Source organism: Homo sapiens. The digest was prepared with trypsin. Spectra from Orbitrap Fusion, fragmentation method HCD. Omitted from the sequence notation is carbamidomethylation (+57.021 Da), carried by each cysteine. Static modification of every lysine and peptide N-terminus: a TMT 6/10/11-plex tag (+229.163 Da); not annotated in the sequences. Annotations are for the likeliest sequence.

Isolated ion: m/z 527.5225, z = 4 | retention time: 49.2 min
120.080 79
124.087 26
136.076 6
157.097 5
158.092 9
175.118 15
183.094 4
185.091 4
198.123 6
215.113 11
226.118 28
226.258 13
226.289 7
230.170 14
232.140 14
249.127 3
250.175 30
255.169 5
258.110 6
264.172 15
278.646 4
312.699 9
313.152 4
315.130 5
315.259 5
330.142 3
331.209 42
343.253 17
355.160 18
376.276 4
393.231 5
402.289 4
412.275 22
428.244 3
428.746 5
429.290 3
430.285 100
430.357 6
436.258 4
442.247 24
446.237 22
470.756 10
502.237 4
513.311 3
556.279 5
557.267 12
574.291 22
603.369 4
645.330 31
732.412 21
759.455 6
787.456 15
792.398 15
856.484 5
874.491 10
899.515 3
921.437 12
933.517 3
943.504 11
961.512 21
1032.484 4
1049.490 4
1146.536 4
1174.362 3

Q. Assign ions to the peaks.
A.
175.118,y1
232.140,y2
331.209,y3
446.237,y4
574.291,y5
645.330,y6
792.398,y7
921.437,y8
1049.490,y9
1146.536,y10
343.253,b1
430.285,b2
787.456,b5
874.491,b6
961.512,b7
158.092,y1-NH3
215.113,y2-NH3
556.279,y5-H2O
557.267,y5-NH3
278.646,y5-H2O(2+)
1032.484,y9-NH3
412.275,b2-H2O
856.484,b6-H2O
943.504,b7-H2O
315.259,a1
402.289,a2
759.455,a5
933.517,a7
157.097,internal-VG
185.091,internal-SP
198.123,internal-PQ-CO
226.118,internal-PQ
258.110,internal-QE
313.152,internal-SPQ
315.130,internal-AQD
355.160,internal-PQE
120.080,imm(F)
136.076,imm(Y)
230.170,cleaved tag

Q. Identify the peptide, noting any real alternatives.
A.
- LSPPYSSPQEFAQDVGR (0.99)

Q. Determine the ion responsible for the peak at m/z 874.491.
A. mz=874.491; ion=b6; description=the first 6 residues (LSPPYS), charge 1+

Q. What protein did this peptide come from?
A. Transcription intermediary factor 1-beta (TRIM28, Q13263), residues 751 to 767.